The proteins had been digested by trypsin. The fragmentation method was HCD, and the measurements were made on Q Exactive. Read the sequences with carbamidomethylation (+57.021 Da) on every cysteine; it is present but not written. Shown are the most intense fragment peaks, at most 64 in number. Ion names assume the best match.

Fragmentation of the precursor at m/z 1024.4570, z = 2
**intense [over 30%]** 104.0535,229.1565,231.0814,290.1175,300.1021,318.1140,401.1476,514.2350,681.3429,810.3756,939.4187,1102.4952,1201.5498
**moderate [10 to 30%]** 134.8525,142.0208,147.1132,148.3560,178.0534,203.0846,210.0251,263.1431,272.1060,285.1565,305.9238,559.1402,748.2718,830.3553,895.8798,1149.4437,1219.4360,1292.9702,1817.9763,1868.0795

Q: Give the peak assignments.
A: [(104.0535, "Imm-M"), (203.0846, "b2+"), (272.1060, "b3-H2O+"), (290.1175, "b3+"), (681.3429, "y7+"), (748.2718, "b7+"), (810.3756, "y8+"), (830.3553, "y15++"), (939.4187, "y9+"), (1102.4952, "y10+"), (1201.5498, "y11+")]

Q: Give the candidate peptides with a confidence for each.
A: AMSVDEDVVYEEPGHAGSR
Estimated probability: 99%
Not ruled out: -

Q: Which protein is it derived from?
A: Myb-like domain-containing protein (AXG93_1712s1700, A0A176VYY8), residues 253 to 271; number of other genes with the same peptide: 1.

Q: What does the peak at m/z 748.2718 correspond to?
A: m/z 748.2718 is due to b7+, that is, the first 7 residues (AMSVDED), charge 1+.

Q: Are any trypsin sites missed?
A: No site was missed.